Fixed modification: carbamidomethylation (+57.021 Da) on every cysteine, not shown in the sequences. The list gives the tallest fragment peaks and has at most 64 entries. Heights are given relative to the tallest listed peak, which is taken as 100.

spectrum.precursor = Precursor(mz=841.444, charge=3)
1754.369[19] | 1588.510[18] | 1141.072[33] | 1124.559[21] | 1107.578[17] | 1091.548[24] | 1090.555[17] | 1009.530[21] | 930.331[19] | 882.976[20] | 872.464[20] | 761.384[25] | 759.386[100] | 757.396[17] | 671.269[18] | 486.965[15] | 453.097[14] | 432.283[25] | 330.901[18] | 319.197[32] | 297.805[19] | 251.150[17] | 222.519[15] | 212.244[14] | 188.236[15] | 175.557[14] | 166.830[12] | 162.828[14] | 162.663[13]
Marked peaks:
251.150 int(HL)
319.197 y3
432.283 y4
757.396 b13^2
759.386 y7
761.384 y13^2
872.464 y8
1009.530 y9
1090.555 y19^2
1124.559 y10
1141.072 y20^2
Peptide: KITTTAEKQHFIDHLPDDITAK - 90%
Mods: none; Calculated monoisotopic mass: 2521.3177 Da; Backbone bonds with an ion: 9 of 21; Protein match: Aminopeptidase N (Fjoh_1551, A5FJN6); Residues: 501-522; Protein's organism: Flavobacterium johnsoniae

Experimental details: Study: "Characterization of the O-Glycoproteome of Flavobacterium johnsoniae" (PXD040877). The origin of the sample is Flavobacterium johnsoniae UW101. Experimental condition: strain: UW101; extract: SDS-PAGE gel bands, trypsin digest. The peptides come from proteins digested with trypsin. Instrument: Orbitrap Fusion Lumos.